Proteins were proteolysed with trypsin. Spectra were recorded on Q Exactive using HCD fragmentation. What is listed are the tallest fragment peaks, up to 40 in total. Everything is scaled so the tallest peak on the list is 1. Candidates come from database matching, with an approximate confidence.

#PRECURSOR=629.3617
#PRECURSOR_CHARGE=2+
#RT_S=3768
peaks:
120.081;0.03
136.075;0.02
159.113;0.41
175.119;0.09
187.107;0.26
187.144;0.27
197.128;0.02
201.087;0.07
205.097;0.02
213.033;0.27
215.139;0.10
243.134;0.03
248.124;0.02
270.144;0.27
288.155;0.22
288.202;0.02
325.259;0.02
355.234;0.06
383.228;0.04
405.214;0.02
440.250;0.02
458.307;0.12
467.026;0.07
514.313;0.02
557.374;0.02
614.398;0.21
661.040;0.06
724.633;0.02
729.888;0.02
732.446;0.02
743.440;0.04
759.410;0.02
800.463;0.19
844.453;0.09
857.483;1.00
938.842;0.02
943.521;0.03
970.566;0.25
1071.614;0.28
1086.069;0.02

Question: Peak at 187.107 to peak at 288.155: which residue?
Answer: The gap is 101.048, which matches threonine (T), residue mass 101.048.

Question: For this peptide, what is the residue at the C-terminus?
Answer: It is arginine (R).

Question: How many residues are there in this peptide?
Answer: The peptide is 13 residues long.

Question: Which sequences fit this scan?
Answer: SVTLGGEGVGLLR 99%

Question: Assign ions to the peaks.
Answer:
175.119: y1
288.202: y2
458.307: y4
557.374: y5
614.398: y6
743.440: y7
800.463: y8
857.483: y9
970.566: y10
1071.614: y11
187.107: b2
288.155: b3
270.144: b3-H2O
383.228: b4-H2O
440.250: b5-H2O
159.113: a2
187.144: internal TL-CO
197.128: internal TL-H2O
215.139: internal TL

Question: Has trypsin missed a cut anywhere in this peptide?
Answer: None present.

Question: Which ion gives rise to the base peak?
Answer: m/z 857.483 is labelled y9, which refers to the last 9 residues (GGEGVGLLR), charge 1+.